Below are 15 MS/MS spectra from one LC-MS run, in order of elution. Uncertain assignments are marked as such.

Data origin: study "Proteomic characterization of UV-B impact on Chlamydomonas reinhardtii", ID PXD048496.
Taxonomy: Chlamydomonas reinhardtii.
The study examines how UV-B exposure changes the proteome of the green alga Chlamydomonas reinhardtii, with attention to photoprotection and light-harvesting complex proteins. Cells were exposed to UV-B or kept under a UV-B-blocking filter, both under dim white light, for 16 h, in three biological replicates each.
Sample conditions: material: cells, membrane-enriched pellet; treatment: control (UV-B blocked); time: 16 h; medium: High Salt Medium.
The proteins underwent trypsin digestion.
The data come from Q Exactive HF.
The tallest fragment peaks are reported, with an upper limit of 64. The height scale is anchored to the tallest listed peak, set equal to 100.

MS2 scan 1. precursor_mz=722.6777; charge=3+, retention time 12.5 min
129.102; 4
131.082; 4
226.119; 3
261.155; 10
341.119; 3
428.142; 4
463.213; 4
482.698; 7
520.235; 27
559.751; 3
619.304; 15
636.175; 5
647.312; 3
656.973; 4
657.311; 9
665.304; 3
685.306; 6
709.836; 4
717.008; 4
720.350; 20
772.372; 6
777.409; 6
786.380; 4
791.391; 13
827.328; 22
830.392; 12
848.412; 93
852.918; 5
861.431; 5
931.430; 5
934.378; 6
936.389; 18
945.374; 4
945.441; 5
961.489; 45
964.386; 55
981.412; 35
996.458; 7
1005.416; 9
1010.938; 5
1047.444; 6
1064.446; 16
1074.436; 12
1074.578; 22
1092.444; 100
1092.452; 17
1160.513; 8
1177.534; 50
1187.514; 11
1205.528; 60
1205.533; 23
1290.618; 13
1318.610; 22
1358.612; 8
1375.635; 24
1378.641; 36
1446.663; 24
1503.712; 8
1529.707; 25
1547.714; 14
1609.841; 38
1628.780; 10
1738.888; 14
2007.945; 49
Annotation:
261.155,y2+
131.082,y2++
463.213,y4+
520.235,y5+
619.304,y6+
720.350,y7+
791.391,y8+
848.412,y9+
961.489,y10+
1074.578,y11+
1609.841,y16+
1738.888,y17+
2007.945,y20+
428.142,b5+
827.328,b9+
964.386,b10+
482.698,b10++
1092.444,b11+
1205.528,b12+
1318.610,b13+
1375.635,b14+
1446.663,b15+
1547.714,b16+
129.102,y1-H2O+
830.392,y9-H2O+
861.431,y17-NH3++
1074.436,b11-H2O+
1187.514,b12-H2O+
1358.612,b14-NH3+
1529.707,b16-H2O+
1628.780,b17-H2O+
936.389,a10+
1064.446,a11+
1177.534,a12+
1290.618,a13+
717.008,p-NH3+++
Sequence: SAD[Dehydrated]GDEGGRHQLIGATVGSDNK
ID confidence: unlikely, 35%
Lower-ranked matches: SADGD[Dehydrated]EGGRHQLIGATVGSDNK (unlikely, 35%); S[Dehydrated]ADGDEGGRHQLIGATVGSDNK (unlikely, 15%)

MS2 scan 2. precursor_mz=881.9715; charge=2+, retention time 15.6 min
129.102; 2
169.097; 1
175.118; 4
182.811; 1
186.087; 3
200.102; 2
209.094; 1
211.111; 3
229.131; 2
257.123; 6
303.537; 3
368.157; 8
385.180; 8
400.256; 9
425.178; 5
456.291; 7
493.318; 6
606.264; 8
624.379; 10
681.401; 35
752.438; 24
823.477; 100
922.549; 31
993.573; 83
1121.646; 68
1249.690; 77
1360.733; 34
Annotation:
175.118,y1+
456.291,y4+
624.379,y6+
681.401,y7+
752.438,y8+
823.477,y9+
922.549,y10+
993.573,y11+
1121.646,y12+
1249.690,y13+
186.087,b3+
257.123,b4+
385.180,b5+
1360.733,y14-NH3+
368.157,b5-NH3+
229.131,a4+
169.097,PA internal
200.102,AQ internal
Sequence: GGAAQQQQAVAAGPAPALR as its M+1 isotope
ID confidence: confident, 99%
Share of listed intensity explained: 93%; Cleavages seen: 13 of 18

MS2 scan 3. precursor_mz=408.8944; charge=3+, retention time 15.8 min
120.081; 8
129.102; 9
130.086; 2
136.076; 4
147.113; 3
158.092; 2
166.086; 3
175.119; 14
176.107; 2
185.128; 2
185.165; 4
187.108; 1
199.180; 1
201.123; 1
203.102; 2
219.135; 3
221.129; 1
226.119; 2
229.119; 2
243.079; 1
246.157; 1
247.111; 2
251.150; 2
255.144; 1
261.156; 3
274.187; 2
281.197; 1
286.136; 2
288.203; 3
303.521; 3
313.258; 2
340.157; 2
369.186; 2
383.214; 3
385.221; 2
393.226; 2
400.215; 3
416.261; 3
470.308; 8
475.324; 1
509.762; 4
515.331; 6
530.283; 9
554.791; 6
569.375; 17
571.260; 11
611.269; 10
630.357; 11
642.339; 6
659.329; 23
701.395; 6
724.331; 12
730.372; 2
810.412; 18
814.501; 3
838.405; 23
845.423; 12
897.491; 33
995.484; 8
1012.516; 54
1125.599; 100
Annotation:
175.119,y1+
288.203,y2+
515.331,y4+
630.357,y5+
897.491,y7+
1012.516,y8+
1125.599,y9+
158.092,y1-NH3+
385.221,y6-NH3++
995.484,y8-NH3+
554.791,y9-NH3++
185.165,a2+
201.123,LD-CO internal
229.119,LD internal
Sequence: VLDE[Dehydrated]RDNLIR
ID confidence: possible, 45%
Lower-ranked matches: VLD[Dehydrated]ERDNLIR (unlikely, 30%); VLDERD[Dehydrated]NLIR (unlikely, 10%)

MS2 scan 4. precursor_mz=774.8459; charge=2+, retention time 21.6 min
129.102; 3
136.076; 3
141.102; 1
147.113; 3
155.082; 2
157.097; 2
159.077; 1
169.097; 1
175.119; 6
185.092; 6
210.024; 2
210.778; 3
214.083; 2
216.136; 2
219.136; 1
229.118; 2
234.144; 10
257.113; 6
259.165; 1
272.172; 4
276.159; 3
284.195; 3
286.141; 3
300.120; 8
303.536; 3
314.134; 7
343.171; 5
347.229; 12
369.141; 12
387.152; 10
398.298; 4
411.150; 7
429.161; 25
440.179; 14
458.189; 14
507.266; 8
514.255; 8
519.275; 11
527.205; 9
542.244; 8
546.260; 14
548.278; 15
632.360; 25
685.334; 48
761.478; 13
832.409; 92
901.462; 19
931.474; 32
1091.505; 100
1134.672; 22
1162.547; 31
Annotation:
175.119,y1+
548.278,y5+
685.334,y6+
832.409,y7+
931.474,y8+
1091.505,y9+
546.260,y9++
1162.547,y10+
185.092,b2+
300.120,b3+
387.152,b4+
458.189,b5+
369.141,b4-H2O+
440.179,b5-H2O+
157.097,a2+
159.077,SA internal
Sequence: [Formyl]-GVDSAC[Carbamidomethyl]VFHNASTR
ID confidence: probable, 85%
Share of listed intensity explained: 63%; Cleavages seen: 9 of 13

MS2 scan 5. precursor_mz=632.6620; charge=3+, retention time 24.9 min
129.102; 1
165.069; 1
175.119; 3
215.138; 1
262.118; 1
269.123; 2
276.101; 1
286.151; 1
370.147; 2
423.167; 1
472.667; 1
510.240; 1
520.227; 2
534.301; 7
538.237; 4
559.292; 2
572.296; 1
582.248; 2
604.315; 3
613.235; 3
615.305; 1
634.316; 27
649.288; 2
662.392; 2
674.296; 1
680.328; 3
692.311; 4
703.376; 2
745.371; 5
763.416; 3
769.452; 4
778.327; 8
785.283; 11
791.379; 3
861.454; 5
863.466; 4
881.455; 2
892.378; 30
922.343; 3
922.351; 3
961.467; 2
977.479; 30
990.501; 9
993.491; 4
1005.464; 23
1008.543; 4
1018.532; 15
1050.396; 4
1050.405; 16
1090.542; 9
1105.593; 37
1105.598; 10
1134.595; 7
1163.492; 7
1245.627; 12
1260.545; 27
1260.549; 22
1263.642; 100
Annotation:
175.119,y1+
534.301,y4+
662.392,y5+
1008.543,y9+
1105.598,y10+
370.147,b3+
538.237,b5+
692.311,b7+
791.379,b8+
520.227,b5-H2O+
674.296,b7-H2O+
510.240,a5+
Sequence: [Formyl]-HFGPAPGVPGSTTKPYVR
ID confidence: unlikely, 35%

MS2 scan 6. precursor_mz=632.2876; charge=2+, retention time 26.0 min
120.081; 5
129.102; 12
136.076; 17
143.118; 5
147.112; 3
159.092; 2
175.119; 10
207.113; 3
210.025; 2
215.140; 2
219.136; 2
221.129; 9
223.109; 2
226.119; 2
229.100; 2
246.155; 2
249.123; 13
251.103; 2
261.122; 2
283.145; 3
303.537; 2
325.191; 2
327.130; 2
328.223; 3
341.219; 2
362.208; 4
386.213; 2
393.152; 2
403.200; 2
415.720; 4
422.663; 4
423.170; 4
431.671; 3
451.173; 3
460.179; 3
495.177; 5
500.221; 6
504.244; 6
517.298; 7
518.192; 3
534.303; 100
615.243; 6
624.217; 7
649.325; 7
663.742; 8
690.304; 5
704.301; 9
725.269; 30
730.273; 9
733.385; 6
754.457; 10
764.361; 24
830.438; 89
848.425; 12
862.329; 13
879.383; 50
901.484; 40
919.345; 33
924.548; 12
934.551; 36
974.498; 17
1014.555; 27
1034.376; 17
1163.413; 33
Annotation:
175.119,y1+
534.303,y4+
649.325,y5+
764.361,y6+
879.383,y7+
504.244,y8++
500.221,b4+
615.243,b5+
730.273,b6+
229.100,a2+
136.076,imm(Y)
Sequence: C[Pyro-carbamidomethyl]LKDDDPYVR
ID confidence: likely, 75%

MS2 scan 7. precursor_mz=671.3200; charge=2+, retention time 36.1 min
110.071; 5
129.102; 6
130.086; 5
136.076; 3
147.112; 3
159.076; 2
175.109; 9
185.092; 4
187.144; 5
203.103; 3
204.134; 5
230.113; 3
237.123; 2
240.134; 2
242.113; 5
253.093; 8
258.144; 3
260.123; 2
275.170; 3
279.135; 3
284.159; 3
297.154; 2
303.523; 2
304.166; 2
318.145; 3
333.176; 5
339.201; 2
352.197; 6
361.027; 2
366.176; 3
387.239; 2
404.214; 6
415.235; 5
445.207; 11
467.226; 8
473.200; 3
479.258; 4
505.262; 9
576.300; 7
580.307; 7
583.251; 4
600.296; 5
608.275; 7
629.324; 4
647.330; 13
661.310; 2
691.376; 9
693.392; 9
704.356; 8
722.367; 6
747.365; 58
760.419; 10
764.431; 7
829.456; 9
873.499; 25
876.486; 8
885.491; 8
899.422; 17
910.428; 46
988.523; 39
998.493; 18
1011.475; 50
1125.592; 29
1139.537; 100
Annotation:
147.112,y1+
275.170,y2+
600.296,y5+
747.365,y6+
910.428,y7+
1011.475,y8+
1139.537,y10+
203.103,b2+
260.123,b3+
129.102,y1-H2O+
130.086,y1-NH3+
258.144,y2-NH3+
185.092,b2-H2O+
242.113,b3-H2O+
175.109,a2+
159.076,TG internal
230.113,TGA internal
473.200,FD[Dehydrated]DL internal
136.076,imm(Y)
Sequence: TTGATYFD[Dehydrated]DLQK
ID confidence: possible, 45%
Lower-ranked matches: TTGATYFDD[Dehydrated]LQK (possible, 45%)

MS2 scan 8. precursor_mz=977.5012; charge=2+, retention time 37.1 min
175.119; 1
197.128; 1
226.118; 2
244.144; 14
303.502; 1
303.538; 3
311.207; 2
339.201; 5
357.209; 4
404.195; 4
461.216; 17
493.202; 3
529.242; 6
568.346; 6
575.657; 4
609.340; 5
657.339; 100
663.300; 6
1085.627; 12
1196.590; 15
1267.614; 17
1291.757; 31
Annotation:
404.195,y3+
461.216,y4+
657.339,y6+
1267.614,y13+
357.209,b4+
1196.590,b13+
226.118,b3-H2O+
339.201,b4-H2O+
197.128,PV internal
Sequence: AATLLSQAGGDNPVPVGPC[Carbamidomethyl]K as its M+2 isotope
ID confidence: probable, 90%
Share of listed intensity explained: 64%; Cleavages seen: 6 of 19

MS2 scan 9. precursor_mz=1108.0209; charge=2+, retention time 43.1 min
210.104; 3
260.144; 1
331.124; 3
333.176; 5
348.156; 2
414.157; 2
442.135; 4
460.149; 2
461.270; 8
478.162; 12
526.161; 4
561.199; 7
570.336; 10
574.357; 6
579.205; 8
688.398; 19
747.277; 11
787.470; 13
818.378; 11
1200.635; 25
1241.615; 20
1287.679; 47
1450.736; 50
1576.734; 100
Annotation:
333.176,y3+
461.270,y4+
574.357,y5+
688.398,y6+
787.470,y7+
1200.635,y11+
1287.679,y12+
1450.736,y13+
331.124,b3+
478.162,b4+
579.205,b5+
414.157,b4-CH4SO+
460.149,b4-H2O+
561.199,b5-H2O+
747.277,b6-H2O+
Sequence: [Formyl]-STNM[Oxidation]TWYSGQEVVNLKGEK
ID confidence: probable, 85%
Share of listed intensity explained: 59%; Cleavages seen: 11 of 18

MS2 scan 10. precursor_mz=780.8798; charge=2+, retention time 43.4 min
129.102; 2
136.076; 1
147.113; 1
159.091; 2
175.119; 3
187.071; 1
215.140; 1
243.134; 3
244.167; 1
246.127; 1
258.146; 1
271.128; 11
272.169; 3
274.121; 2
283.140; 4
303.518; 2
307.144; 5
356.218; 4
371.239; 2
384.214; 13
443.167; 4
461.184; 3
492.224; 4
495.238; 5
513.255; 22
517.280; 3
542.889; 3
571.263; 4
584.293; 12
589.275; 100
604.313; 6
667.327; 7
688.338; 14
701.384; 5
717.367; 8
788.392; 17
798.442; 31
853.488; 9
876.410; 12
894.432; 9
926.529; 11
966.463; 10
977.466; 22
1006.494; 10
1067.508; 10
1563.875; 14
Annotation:
147.113,y1+
307.144,y2+
492.224,y4+
589.275,y5+
688.338,y6+
977.466,y9+
271.128,b2+
384.214,b3+
513.255,b4+
584.293,b5+
129.102,y1-H2O+
495.238,b4-H2O+
667.327,b6-H2O+
243.134,a2+
356.218,a3+
283.140,PGQ internal
Sequence: [Formyl]-IELEATSTVPGQC[Carbamidomethyl]K
ID confidence: probable, 90%
Share of listed intensity explained: 55%; Cleavages seen: 9 of 13

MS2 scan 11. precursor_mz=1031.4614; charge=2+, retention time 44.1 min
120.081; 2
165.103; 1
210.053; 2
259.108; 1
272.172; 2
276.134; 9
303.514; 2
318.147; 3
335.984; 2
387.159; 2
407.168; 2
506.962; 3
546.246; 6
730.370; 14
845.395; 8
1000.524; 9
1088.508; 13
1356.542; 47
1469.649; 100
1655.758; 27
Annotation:
272.172,y2+
546.246,y4+
730.370,y6+
845.395,y7+
1356.542,y12+
1469.649,y13+
1655.758,y15+
276.134,b2+
259.108,b2-NH3+
318.147,MSV internal
120.081,imm(F)
Sequence: FQMSVIN[Ammonia-loss]GDQNDAINC[Carbamidomethyl]PR
ID confidence: unlikely, 15%
Lower-ranked matches: FQMSVINGDQN[Ammonia-loss]DAINC[Carbamidomethyl]PR (unlikely, 15%); FQMSVINGDQ[Ammonia-loss]NDAINC[Carbamidomethyl]PR (unlikely, 10%)

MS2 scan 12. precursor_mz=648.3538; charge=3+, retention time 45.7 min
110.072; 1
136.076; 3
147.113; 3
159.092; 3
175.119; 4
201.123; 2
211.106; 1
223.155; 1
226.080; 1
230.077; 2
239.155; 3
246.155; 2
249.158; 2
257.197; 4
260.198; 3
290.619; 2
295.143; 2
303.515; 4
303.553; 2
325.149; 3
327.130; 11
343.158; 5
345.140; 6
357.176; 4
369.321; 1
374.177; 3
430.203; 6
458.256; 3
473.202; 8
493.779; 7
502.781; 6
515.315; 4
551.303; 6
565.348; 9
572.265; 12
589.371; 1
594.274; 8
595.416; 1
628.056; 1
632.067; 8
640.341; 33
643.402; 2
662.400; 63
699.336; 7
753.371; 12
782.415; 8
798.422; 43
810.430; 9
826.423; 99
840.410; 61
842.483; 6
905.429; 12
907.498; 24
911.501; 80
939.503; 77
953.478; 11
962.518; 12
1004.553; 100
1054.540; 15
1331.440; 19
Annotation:
147.113,y1+
260.198,y2+
565.348,y5+
662.400,y6+
907.498,y9+
1004.553,y10+
502.781,y10++
430.203,b4+
640.341,b6+
826.423,b7+
939.503,b8+
493.779,y10-H2O++
798.422,a7+
343.158,PGST internal
110.072,imm(H)
159.092,imm(W)
Sequence: [Formyl]-ASSRPLWLPGSTPPAHLK
ID confidence: likely, 70%

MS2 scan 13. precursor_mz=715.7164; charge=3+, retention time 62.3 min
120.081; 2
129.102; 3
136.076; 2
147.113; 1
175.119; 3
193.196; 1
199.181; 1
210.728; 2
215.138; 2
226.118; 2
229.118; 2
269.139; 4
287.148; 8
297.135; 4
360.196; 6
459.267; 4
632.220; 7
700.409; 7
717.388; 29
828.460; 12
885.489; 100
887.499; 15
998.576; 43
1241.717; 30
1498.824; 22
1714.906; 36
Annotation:
175.119,y1+
360.196,y3+
459.267,y4+
700.409,y6+
828.460,y7+
885.489,y8+
998.576,y9+
1498.824,y14+
1714.906,y16+
297.135,b2-H2O+
287.148,a2+
215.138,IT internal
Sequence: QWITDTGVDKIGQQLVNAR as its M+3 isotope
ID confidence: confident, 99%
Share of listed intensity explained: 71%; Cleavages seen: 9 of 18

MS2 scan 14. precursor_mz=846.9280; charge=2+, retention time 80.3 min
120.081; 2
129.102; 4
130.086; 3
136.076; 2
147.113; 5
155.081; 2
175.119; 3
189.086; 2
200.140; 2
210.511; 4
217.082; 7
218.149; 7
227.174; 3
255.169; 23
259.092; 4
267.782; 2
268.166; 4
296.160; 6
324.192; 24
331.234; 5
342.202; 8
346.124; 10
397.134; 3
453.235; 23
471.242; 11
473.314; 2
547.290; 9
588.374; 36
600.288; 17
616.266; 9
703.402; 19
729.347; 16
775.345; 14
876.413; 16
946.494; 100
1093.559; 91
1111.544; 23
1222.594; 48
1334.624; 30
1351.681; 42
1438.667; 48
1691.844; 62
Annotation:
147.113,y1+
218.149,y2+
331.234,y3+
588.374,y5+
703.402,y6+
946.494,y8+
1093.559,y9+
547.290,y9++
1222.594,y10+
1438.667,y12+
255.169,b2+
342.202,b3+
471.242,b4+
600.288,b5+
129.102,y1-H2O+
130.086,y1-NH3+
200.140,y2-H2O+
1334.624,y11-NH3+
324.192,b3-H2O+
453.235,b4-H2O+
729.347,b6-H2O+
227.174,a2+
189.086,SE-CO internal
217.082,SE internal
259.092,EE internal
346.124,SEE internal
120.081,imm(F)
Sequence: [Formyl]-ILSEEFGWDKEIAK
ID confidence: probable, 85%
Share of listed intensity explained: 74%; Cleavages seen: 10 of 13

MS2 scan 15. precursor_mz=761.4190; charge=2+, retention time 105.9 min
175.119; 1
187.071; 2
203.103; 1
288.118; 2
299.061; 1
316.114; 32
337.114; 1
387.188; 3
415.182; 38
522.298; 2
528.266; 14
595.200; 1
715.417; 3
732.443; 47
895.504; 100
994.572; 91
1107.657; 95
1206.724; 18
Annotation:
175.119,y1+
522.298,y4+
732.443,y6+
895.504,y7+
994.572,y8+
1107.657,y9+
1206.724,y10+
187.071,b2+
316.114,b3+
415.182,b4+
528.266,b5+
715.417,y6-NH3+
288.118,a3+
387.188,a4+
Sequence: [Formyl]-SAEVLVYPIFTVR
ID confidence: probable, 85%
Share of listed intensity explained: 99%; Cleavages seen: 8 of 12